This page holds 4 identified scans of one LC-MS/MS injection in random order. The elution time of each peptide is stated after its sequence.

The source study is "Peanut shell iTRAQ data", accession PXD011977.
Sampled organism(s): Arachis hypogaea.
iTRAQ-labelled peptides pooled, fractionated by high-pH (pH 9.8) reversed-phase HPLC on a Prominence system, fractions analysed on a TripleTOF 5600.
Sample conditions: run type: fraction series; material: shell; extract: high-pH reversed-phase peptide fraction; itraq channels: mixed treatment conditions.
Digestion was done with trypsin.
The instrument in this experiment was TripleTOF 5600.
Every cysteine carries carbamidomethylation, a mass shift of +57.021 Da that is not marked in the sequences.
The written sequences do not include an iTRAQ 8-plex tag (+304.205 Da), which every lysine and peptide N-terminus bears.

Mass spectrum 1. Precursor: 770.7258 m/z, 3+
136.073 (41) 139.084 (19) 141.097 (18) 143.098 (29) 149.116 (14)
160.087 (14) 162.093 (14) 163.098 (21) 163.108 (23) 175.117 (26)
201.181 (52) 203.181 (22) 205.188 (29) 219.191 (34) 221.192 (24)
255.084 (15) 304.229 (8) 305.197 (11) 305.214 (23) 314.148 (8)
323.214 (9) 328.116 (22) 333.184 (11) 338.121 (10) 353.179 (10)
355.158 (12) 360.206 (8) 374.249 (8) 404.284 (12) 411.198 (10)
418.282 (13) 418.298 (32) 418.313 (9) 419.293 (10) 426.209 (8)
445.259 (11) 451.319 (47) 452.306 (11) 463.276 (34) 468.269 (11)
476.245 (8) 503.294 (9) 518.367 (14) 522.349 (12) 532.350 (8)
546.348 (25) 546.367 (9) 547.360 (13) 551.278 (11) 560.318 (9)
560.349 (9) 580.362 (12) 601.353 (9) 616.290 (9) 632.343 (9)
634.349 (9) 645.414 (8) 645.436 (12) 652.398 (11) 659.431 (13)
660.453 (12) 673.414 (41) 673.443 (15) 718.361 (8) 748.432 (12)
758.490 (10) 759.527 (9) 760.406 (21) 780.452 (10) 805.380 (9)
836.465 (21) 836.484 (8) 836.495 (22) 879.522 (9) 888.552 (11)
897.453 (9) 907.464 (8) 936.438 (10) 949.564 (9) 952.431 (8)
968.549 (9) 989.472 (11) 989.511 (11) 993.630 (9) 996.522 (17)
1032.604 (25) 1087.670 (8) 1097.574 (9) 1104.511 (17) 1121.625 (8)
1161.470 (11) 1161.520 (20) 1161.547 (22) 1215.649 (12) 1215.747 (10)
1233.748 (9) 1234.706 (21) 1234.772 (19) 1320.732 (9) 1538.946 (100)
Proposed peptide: SAPIYITVGDGGN(+0.98)QEGLASR
Confidence: 90%
Marked peaks: y(1) (175.117), intact tag (305.214), y(3) (333.184), b(2) (463.276), y(5) (503.294), a(3) (532.350), y(6) (632.343), b(4) (673.414), y(7) (760.406), b(5) (836.484), b(6) (949.564), y(10) (989.472), b(7)-H2O (1032.604), y(11) (1104.511), y(12) (1161.520)
Retention time: 24.4 min

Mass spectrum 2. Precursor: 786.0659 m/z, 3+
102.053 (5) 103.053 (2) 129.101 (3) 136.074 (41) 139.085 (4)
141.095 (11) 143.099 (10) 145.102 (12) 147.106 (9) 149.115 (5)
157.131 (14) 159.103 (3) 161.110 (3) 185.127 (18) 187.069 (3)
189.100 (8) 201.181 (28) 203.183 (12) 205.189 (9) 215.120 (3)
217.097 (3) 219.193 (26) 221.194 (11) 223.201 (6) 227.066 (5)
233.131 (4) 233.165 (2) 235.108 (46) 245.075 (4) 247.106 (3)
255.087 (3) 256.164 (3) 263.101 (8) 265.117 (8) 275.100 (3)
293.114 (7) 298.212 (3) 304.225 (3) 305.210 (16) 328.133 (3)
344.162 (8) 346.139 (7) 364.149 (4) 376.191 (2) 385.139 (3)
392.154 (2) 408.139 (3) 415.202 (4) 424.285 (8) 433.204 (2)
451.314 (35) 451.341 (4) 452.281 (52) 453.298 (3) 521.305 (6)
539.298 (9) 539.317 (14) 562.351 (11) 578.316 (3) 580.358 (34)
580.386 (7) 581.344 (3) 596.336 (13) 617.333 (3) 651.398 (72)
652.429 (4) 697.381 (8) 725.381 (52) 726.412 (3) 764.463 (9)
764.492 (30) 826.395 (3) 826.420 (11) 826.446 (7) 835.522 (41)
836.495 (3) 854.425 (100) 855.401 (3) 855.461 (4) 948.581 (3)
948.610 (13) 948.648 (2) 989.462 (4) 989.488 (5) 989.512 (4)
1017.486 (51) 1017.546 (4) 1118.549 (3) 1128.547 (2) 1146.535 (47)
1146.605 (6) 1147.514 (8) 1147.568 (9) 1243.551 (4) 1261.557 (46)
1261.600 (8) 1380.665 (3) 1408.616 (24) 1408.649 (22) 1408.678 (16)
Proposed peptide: FSGEEYEN(+0.98)FIALAEK
Confidence: 95%
Marked peaks: immonium Y (136.074), internal-IA (185.127), internal-EN(+0.98)-H2O (227.066), internal-N(+0.98)F-CO (235.108), internal-EN(+0.98) (245.075), internal-ALA (256.164), internal-N(+0.98)F (263.101), internal-EY-CO (265.117), internal-EY (293.114), internal-IAL (298.212), internal-YEN(+0.98) (408.139), a(1) (424.285), y(1) (451.314), b(1) (452.281), b(2)-H2O (521.305), b(2) (539.317), y(2)-H2O (562.351), b(3)-H2O (578.316), y(2) (580.358), b(3) (596.336), y(3) (651.398), a(4) (697.381), b(4) (725.381), y(4) (764.492), y(5) (835.522), b(5) (854.425), y(6) (948.610), a(6) (989.488), b(6) (1017.486), b(7) (1146.535), b(8)-H2O (1243.551), b(8) (1261.557), b(9) (1408.616)
Retention time: 41.6 min

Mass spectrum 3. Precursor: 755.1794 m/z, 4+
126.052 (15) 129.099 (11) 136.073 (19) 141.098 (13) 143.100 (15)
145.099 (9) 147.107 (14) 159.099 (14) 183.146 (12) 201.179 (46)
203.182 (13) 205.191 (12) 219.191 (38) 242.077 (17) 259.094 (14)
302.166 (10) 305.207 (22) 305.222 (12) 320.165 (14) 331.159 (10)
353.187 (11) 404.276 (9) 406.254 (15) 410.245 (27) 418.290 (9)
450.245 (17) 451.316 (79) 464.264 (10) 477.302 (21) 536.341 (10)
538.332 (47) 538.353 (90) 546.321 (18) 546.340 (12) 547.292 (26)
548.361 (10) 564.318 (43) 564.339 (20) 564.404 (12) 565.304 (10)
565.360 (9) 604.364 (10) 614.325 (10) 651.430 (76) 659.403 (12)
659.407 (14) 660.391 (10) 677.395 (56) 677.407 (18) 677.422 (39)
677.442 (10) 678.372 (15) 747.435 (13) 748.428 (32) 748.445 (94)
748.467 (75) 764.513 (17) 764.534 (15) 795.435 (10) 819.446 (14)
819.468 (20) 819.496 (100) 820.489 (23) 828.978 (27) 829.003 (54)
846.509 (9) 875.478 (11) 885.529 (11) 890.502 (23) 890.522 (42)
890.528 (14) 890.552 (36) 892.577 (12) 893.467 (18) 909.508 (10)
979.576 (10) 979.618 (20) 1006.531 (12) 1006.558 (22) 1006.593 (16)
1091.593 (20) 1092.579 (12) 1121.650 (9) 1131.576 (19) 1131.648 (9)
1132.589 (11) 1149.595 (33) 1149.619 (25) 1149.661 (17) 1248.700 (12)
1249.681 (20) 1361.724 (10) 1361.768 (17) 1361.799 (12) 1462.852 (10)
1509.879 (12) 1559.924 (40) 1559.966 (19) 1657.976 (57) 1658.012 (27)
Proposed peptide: TASLAAAN(+0.98)SGVLPPPTATLSQLISK
Confidence: 90%
Marked peaks: b(1) (406.254), y(1) (451.316), b(2) (477.302), a(3) (536.341), y(7)-NH3^2 (538.332), y(2) (538.353), b(3)-H2O (546.321), b(3) (564.339), y(3) (651.430), b(4)-H2O (659.403), b(4) (677.407), b(5) (748.445), y(4) (764.513), b(6) (819.496), y(13)-NH3^2 (820.489), y(13)^2 (829.003), y(14)^2 (885.529), b(7) (890.528), y(5) (892.577), y(6) (979.618), b(9) (1092.579), b(10)-H2O (1131.576), b(10)-NH3 (1132.589), b(10) (1149.595), b(12) (1361.768), y(11) (1462.852), y(12) (1559.924)
Retention time: 46.3 min

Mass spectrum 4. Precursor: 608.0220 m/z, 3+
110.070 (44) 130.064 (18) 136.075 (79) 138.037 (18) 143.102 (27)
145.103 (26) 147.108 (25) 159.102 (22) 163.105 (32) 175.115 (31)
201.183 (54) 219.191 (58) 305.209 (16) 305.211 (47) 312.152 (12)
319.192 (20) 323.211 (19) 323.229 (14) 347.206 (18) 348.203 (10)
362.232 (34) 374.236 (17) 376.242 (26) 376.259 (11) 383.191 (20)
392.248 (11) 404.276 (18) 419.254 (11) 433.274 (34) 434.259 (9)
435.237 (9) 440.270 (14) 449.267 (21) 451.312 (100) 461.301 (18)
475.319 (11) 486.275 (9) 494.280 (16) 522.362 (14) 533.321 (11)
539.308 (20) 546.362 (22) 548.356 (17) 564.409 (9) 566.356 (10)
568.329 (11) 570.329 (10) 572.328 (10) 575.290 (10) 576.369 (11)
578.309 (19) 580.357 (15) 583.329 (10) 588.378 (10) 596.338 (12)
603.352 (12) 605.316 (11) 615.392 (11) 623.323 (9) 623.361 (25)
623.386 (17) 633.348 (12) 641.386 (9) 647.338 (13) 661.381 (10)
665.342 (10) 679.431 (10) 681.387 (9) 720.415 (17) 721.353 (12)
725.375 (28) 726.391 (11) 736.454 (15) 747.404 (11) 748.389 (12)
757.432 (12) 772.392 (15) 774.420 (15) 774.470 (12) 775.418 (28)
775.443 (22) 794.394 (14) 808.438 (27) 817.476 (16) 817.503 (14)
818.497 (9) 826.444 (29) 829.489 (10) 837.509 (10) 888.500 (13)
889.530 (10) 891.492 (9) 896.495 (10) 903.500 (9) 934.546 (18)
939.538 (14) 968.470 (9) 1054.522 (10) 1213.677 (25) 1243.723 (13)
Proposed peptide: GAIN(+0.98)NLPTLGDK
Confidence: 95%
Marked peaks: intact tag (305.211), b(1) (362.232), y(5)^2 (419.254), b(2) (433.274), y(1) (451.312), b(3) (546.362), y(2) (566.356), y(8)-H2O^2 (572.328), y(3) (623.361), b(4) (661.381), y(4) (736.454), b(5) (775.418), y(5) (837.509), b(6) (888.500), y(6) (934.546)
Retention time: 19.7 min